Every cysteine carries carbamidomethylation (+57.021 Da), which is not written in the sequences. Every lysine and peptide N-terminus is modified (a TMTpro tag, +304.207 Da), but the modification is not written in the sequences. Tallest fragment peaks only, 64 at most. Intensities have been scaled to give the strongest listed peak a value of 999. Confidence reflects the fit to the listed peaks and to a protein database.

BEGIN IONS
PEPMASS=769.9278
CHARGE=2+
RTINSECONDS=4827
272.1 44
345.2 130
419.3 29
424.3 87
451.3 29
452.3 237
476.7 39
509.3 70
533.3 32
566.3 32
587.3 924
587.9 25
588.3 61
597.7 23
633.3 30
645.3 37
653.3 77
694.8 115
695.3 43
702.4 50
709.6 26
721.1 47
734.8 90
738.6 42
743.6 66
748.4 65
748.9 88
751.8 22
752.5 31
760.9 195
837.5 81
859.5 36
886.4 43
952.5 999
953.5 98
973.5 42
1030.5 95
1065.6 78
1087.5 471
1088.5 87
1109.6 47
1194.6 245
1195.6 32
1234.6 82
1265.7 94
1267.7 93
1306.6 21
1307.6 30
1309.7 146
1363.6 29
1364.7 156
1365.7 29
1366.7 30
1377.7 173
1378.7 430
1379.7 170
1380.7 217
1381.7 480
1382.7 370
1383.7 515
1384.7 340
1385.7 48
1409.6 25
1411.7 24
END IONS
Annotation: y(3) +AVR (345.2), y(5) +LE (587.3), y(6) +D (702.4), y(8) +LA (886.4), y(9) +S (973.5), y(10) +G (1030.5), y(11) +G (1087.5), b(1) +F (452.3), b(2) +G (509.3), b(3) +G (566.3), b(4) +S (653.3), b(6) +LA (837.5), b(7) +D (952.5), b(8) +L (1065.6), b(9) +E (1194.6), b(10) +A (1265.7), b(11) +V (1364.7), b(5)-H2O (748.4), a(1) (424.3), p-H2O^2 (760.9), b(7) 13C (953.5), y(11) 13C (1088.5), b(9) 13C (1195.6), b(11) 13C (1365.7)
Assignment: FGGSLADLEAVR
Conf.: 0.99
Modified residues: only the fixed ones | Formula: C62[13C]7H112N16[15N]2O21 | Monoisotopic mass: 1537.8425 Da | Precursor mass error: -0.9 ppm | Cleavages seen: 10 of 11 | From protein: Indole-3-glycerol phosphate synthase (trpC, A0ABY3WUP2)

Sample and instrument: Organism of origin: Streptomyces formicae. Sample conditions: material: whole-cell biomass; medium: SFM agar; time: 5 days growth. The digesting enzyme was trypsin. Note that the data were acquired on Orbitrap Eclipse with CID fragmentation. Fragment m/z values are accurate only to about 0.5.